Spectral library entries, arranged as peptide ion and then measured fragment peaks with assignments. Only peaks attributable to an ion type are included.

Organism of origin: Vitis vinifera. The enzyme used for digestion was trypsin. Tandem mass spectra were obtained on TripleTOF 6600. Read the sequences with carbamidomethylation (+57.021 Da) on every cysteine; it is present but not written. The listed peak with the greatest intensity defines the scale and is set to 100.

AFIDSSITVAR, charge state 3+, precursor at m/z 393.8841
120.080|61 [F immonium] 121.085|13 [F immonium isotope] 175.116|25 [y1]
191.116|48 [a2] 219.111|36 [b2] 229.127|36 [y2-NH3]
246.153|36 [y2] 261.159|13 [internal FI] 280.179|13 [y5 2+]
345.220|48 [y3] 446.270|100 [y4] 447.214|13 [b4]
559.343|25 [y5] 603.281|13 [b6-H2O] 621.293|13 [b6]
715.392|13 [y7-H2O] 848.447|13 [y8]
Posterior probability: 0.99

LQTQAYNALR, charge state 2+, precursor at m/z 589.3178
136.077|6 [Y immonium] 175.117|6 [y1] 225.124|18 [b2-NH3]
230.114|6 [internal QT] 242.147|34 [b2] 288.200|12 [y2]
301.146|6 [internal TQA] 325.190|6 [b3-H2O] 343.196|12 [b3]
359.247|9 [y3] 473.280|12 [y4] 524.273|6 [b5-H2O]
580.321|12 [precursor-H2O 2+] 636.363|30 [y5] 707.381|33 [y6]
835.443|33 [y7] 836.461|9 [y7 isotope] 936.492|100 [y8]
937.482|37 [y8 isotope] 1047.499|9 [y9-NH3]
Posterior probability: 0.99

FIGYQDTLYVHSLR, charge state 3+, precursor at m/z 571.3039
101.070|7 [Q immonium] 120.080|65 [F immonium] 136.077|35 [Y immonium]
175.121|5 [y1] 193.097|28 [internal GY-CO] 221.091|14 [internal GY]
233.164|100 [a2] 261.159|20 [b2] 318.183|10 [b3]
375.233|15 [y3] 387.722|5 [y6 2+] 512.304|21 [y4]
607.313|5 [y10-H2O 2+] 607.805|5 [y10-NH3 2+] 607.822|5 [y10-H2O 2+ isotope]
608.317|5 [y10-H2O 2+ 2nd isotope] 611.354|41 [y5] 697.844|5 [y11 2+]
717.361|5 [y12-H2O 2+] 726.372|89 [y12 2+] 774.425|40 [y6]
887.517|14 [y7] 988.559|15 [y8] 1103.584|17 [y9]
1214.594|7 [y10-NH3] 1231.681|10 [y10]
Posterior probability: 0.90